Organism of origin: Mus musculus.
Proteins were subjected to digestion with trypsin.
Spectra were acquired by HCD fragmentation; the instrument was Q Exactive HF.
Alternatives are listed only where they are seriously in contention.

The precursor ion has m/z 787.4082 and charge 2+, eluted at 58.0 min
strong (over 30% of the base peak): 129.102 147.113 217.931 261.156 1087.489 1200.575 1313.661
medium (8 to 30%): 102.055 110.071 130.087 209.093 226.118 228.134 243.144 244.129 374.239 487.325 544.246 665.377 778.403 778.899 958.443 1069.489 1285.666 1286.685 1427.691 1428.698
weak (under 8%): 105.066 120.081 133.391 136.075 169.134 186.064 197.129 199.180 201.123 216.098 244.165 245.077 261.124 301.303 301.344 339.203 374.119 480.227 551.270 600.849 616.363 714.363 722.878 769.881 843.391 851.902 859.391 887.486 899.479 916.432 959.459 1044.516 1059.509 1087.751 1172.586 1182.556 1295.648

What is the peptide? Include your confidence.
EDEIRESVEIINK (confidence 0.99)

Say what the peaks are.
261.16 y2; 1087.49 b9; 1200.58 b10; 129.10 y1-18; 1313.66 b11; 147.11 y1; 374.24 y3; 244.13 y2-17; 778.90 prec-17^2; 778.40 prec-18^2; 1285.67 a11; 1428.70 b12 iso1; 130.09 y1-17; 102.06 a1; 958.44 b8; 665.38 y11^2; 1427.69 b12; 487.33 y4; 544.25 b9^2; 1069.49 b9-18; 243.14 y2-18; 228.13 int IN; 600.85 y10^2; 1172.59 a10; 722.88 y12^2; 616.36 y5; 714.36 b12^2; 1295.65 b11-18; 245.08 b2; 859.39 b7; 374.12 b3; 1182.56 b10-18

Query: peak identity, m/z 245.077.
The identity of the m/z 245.077 peak is b2: the first 2 residues (ED), charge 1+.

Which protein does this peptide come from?
Ornithine aminotransferase, mitochondrial (Oat, P29758), residues 422 to 434.